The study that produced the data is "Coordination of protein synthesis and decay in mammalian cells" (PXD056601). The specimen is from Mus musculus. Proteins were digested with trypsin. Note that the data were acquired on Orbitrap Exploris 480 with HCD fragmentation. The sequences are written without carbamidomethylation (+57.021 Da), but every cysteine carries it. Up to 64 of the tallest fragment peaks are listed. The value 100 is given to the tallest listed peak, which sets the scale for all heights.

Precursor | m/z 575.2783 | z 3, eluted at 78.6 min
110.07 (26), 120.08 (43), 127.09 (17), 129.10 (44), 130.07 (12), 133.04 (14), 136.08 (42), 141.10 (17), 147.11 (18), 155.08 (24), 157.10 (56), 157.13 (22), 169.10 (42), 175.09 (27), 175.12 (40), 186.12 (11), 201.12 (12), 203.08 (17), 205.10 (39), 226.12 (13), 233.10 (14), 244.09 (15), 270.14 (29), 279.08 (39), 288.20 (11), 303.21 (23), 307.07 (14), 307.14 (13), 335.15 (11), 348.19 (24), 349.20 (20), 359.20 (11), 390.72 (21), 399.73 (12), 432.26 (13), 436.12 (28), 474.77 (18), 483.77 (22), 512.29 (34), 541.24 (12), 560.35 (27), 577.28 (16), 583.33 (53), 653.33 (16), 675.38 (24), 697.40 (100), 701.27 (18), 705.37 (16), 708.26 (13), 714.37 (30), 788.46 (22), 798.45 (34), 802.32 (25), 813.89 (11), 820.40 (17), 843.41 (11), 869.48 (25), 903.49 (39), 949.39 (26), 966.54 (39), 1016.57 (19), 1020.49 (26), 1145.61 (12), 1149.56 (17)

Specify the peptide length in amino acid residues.
14 amino acid residues.

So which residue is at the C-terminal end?
It is arginine (R).

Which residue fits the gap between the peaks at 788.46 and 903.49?
The residue mass of aspartate (D) is 115.03, which matches the gap of 115.03.

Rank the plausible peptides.
PGTYCEIDLDKEKR [high]

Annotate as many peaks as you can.
175.12: y(1); 303.21: y(2); 432.26: y(3); 560.35: y(4); 675.38: y(5); 788.46: y(6); 903.49: y(7); 1016.57: y(8); 1145.61: y(9); 653.33: y(10)++; 813.89: y(13)++; 155.08: b(2); 708.26: b(6); 127.09: a(2); 133.04: imm. C(cam); 136.08: imm. Y
Looks chimeric with: MAFTCSFCK (2+, m/z 576.24): 147.11: y(1); 203.08: b(2); 307.14: y(2); 541.24: y(4); 701.27: y(5); 802.32: y(6); 949.39: y(7)